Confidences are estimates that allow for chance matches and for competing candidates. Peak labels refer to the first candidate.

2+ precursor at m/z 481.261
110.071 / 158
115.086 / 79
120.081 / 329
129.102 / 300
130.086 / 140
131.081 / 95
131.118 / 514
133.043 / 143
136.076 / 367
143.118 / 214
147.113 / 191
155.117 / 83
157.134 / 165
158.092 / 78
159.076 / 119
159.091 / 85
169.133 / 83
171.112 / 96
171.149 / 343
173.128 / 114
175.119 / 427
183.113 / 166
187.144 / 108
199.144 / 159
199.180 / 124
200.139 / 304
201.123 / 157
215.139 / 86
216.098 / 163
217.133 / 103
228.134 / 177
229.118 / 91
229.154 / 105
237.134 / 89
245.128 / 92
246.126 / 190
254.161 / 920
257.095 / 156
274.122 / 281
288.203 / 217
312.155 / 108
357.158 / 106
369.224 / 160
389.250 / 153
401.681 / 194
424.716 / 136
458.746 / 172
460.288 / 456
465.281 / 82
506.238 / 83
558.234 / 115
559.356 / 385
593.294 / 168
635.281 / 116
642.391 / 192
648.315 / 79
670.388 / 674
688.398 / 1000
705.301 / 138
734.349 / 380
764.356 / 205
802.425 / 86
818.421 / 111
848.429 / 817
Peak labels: 175.119 -> y1 +R, 288.203 -> y2 +L, 389.250 -> y3 +T, 460.288 -> y4 +A, 559.356 -> y5 +V, 688.398 -> y6 +T[Formyl], 848.429 -> y7 +C[Carbamidomethyl], 424.716 -> y7++, 274.122 -> b2 +LC[Carbamidomethyl], 158.092 -> y1-NH3, 670.388 -> y6-H2O, 246.126 -> a2, 133.043 -> imm(C(cam))
Candidate: LC[Carbamidomethyl]T[Formyl]VATLR (90%)
Formula: C40H72N12O13S
Intensity explained: 36%
Bond coverage: 7 of 7
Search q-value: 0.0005
Source protein: Albumin (ALB, P02768)
Residues whose order the peaks leave open: none

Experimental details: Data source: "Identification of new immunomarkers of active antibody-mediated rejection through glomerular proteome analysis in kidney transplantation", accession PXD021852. Organism(s): Homo sapiens. Sample details: material: laser-microdissected glomeruli from FFPE kidney allograft biopsy. Proteins were digested with trypsin. The instrument was Orbitrap Fusion Lumos.